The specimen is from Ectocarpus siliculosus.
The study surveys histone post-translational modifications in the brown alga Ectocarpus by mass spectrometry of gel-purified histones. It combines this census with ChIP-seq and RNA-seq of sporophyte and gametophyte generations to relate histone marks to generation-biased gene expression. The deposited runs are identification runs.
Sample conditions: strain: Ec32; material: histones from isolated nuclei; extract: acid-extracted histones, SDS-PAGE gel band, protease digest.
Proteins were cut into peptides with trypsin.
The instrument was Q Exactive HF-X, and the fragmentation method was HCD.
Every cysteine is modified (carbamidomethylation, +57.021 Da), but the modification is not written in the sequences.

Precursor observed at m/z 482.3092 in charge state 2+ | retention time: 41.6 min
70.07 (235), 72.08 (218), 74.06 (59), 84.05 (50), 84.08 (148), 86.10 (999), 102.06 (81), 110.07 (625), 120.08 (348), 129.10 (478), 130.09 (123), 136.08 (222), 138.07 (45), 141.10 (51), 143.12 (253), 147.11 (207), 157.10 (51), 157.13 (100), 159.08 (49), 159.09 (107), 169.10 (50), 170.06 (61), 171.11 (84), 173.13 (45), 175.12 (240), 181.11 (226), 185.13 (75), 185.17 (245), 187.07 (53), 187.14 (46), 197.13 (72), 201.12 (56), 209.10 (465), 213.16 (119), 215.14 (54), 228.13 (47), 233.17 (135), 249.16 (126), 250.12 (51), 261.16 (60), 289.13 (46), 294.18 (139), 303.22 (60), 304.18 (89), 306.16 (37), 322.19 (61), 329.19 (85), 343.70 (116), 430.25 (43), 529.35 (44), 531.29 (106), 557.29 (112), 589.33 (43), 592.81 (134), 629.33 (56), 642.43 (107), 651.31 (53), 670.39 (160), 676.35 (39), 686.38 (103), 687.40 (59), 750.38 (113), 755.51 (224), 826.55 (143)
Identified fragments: 84.05 -> Q-NH3 immonium, 86.10 -> L/I immonium, 110.07 -> H immonium, 175.12 -> y1, 181.11 -> a2, 209.10 -> b2, 304.18 -> b3-H2O, 322.19 -> b3, 529.35 -> y4, 642.43 -> y5, 755.51 -> y6, 826.55 -> y7
ID: HALLLIQR
ID confidence: confident
Alternatives: none in contention
Modifications: none
Calculated mass: 962.6025 Da
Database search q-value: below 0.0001
Residues the ladder does not order: L5-Q7